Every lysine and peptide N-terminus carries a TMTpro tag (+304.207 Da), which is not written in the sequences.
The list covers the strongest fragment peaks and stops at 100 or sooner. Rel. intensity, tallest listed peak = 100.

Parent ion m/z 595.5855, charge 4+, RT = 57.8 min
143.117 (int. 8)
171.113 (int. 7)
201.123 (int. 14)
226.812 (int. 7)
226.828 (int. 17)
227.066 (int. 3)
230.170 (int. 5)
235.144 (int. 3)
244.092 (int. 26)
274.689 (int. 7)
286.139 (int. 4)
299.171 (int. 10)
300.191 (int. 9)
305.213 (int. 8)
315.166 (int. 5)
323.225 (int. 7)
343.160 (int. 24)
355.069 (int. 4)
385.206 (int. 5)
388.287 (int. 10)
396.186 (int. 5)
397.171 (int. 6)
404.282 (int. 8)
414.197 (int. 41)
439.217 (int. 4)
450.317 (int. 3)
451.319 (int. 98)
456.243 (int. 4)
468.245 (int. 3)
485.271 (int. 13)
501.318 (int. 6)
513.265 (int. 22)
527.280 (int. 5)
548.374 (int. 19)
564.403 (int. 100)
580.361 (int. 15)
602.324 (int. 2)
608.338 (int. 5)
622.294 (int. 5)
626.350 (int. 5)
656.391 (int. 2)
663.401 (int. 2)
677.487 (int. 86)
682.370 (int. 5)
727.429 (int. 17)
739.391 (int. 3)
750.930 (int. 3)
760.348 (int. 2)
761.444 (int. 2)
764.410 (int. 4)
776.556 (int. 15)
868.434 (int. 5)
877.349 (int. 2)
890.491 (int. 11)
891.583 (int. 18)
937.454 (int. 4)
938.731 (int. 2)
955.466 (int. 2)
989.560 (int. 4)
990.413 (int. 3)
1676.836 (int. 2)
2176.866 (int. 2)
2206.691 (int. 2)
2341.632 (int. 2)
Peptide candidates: {"VYDGESLKDTDPK": "99%"}
Modified residues: only the fixed ones | Elemental formula: C87[13C]21H174N18[15N]6O34 | Calculated monoisotopic mass: 2378.3151 Da | Matched intensity: 23% | Bonds covered: 10 of 12 | Residues the ladder does not order: Y2-D3, D9-T10
Assignments:
274.689  y2²⁺
305.213  cleaved tag
404.282  b1
451.319  y1
548.374  y2
656.391  y6²⁺
663.401  y3
682.370  b3
739.391  b4
750.930  b8²⁺
764.410  KDTD internal
868.434  b5
937.454  b6-H2O
955.466  b6

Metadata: Protease: trypsin. Recorded on Orbitrap Fusion Lumos.